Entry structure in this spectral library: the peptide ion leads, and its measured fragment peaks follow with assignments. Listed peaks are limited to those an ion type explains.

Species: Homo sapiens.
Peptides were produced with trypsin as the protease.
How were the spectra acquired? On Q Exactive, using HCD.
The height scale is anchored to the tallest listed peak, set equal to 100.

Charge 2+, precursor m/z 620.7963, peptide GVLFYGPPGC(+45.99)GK
- 86.097: 100 (L/I immonium)
- 120.081: 40 (F immonium)
- 127.086: 4 (internal-GP-CO)
- 129.102: 35 (a2)
- 130.086: 5 (y1-NH3)
- 136.075: 34 (Y immonium)
- 147.112: 8 (y1)
- 155.081: 5 (internal-GP)
- 157.097: 29 (b2)
- 204.133: 4 (y2)
- 221.091: 3 (internal-YG)
- 233.164: 25 (internal-LF-CO)
- 261.159: 13 (internal-LF)
- 270.181: 46 (b3)
- 283.143: 20 (internal-FY-CO)
- 302.630: 2 (y6++)
- 311.138: 5 (internal-FY)
- 368.159: 5 (internal-FYG)
- 389.255: 6 (a4)
- 410.152: 3 (y4)
- 417.247: 3 (b4)
- 458.149: 4 (internal-PPGC(+45.99)G)
- 507.205: 12 (y5)
- 604.256: 48 (y6)
- 661.278: 60 (y7)
- 824.340: 44 (y8)
- 971.409: 21 (y9)
- 1084.482: 3 (y10)
Assignment confidence: near certain

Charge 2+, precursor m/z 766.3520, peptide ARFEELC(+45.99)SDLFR
- 120.081: 51 (F immonium)
- 158.092: 13 (y1-NH3)
- 175.119: 67 (y1)
- 211.119: 42 (b2-NH3)
- 228.146: 20 (b2)
- 305.161: 16 (y2-NH3)
- 358.186: 4 (b3-NH3)
- 435.270: 100 (y3)
- 504.256: 14 (b4)
- 633.295: 16 (b5)
- 637.326: 4 (y5)
- 722.328: 4 (y11-NH3++)
- 729.365: 4 (b6-NH3)
- 746.381: 6 (b6)
- 757.352: 13 (precursor-H2O++)
- 786.324: 16 (y6)
- 899.407: 23 (y7)
- 1028.455: 14 (y8)
- 1097.436: 75 (b9)
- 1157.494: 11 (y9)
- 1210.513: 16 (b10)
- 1304.552: 22 (y10)
- 1329.593: 6 (a11)
- 1357.584: 10 (b11)
Assignment confidence: near certain

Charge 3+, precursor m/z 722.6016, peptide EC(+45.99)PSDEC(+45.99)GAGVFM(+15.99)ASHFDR
- 175.119: 100 (y1)
- 251.052: 75 (a2)
- 282.108: 34 (internal-PSD-H2O)
- 300.120: 55 (internal-PSD)
- 429.162: 36 (internal-PSDE)
- 437.214: 30 (y3)
- 513.728: 38 (y8++)
- 574.272: 40 (y4)
- 591.772: 33 (y10++)
- 629.921: 90 (y17+++)
- 655.796: 28 (y12++)
- 661.307: 51 (y5)
- 730.292: 41 (y13++)
- 732.339: 62 (y6)
- 852.335: 29 (y15++)
- 879.371: 37 (y7)
- 895.849: 36 (y16++)
- 962.443: 50 (y8-CH4SO)
- 1026.446: 70 (y8)
- 1182.541: 29 (y10)
Assignment confidence: near certain